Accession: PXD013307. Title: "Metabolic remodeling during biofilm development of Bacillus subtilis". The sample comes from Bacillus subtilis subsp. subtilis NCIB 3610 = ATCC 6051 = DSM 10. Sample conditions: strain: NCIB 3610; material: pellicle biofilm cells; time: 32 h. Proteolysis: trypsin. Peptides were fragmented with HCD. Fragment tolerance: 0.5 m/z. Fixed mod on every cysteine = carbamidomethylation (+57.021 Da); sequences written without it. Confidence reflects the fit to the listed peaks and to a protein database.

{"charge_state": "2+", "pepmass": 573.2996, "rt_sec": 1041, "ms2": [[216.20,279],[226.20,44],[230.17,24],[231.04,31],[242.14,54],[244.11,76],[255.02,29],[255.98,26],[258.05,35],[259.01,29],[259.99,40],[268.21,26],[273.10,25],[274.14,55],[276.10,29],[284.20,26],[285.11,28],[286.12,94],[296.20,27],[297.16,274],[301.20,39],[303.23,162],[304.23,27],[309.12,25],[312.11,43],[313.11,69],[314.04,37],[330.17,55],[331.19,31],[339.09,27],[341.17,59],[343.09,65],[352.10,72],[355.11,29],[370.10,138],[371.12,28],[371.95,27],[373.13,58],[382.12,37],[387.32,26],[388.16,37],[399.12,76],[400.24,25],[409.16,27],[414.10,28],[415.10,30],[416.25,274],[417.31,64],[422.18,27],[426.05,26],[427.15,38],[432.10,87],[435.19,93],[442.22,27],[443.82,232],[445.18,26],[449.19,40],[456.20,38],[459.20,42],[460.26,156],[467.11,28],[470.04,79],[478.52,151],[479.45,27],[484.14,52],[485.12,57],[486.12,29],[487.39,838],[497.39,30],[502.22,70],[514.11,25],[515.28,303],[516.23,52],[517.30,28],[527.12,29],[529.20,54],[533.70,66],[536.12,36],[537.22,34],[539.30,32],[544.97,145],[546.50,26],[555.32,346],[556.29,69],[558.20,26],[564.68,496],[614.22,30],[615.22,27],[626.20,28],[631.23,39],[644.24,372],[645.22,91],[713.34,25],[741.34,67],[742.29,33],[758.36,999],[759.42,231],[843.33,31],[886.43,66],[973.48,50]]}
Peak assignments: y2+ +QR at 303.23, y3+ +L at 416.25, y4+ +V at 515.28, y5+ +E at 644.24, y6+ +N at 758.36, y7++ +K at 443.82, y8+ +S at 973.48, y8++ at 487.39, y9++ +D at 544.97, b3+ +GDS at 259.99, b4+ +K at 388.16, b5+ +N at 502.22, b6+ +E at 631.23, b8+ +VL at 843.33, y2-H2O+ at 285.11, y2-NH3+ at 286.12, y6-NH3+ at 741.34, b3-H2O+ at 242.14, b4-H2O+ at 370.10, b6-NH3+ at 614.22, parent-H2O++ at 564.68, y3+ isotope at 417.31, y4+ isotope at 516.23, y5+ isotope at 645.22, y6-NH3+ isotope at 742.29, y6+ isotope at 759.42
Top candidate: GDSKNEVLQR, probability 99%
Modifications: none; Chemical formula: C46H80N16O18; Calculated monoisotopic mass: 1144.5836 Da; Precursor error: +0.9 ppm; Explained intensity: 56%; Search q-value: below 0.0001; Protein match: Threonine--tRNA ligase 2 (thrZ, P18256); Species: Bacillus subtilis; Measured neutral mass: 1144.585 Da; Order not shown by the fragments: Q9-R10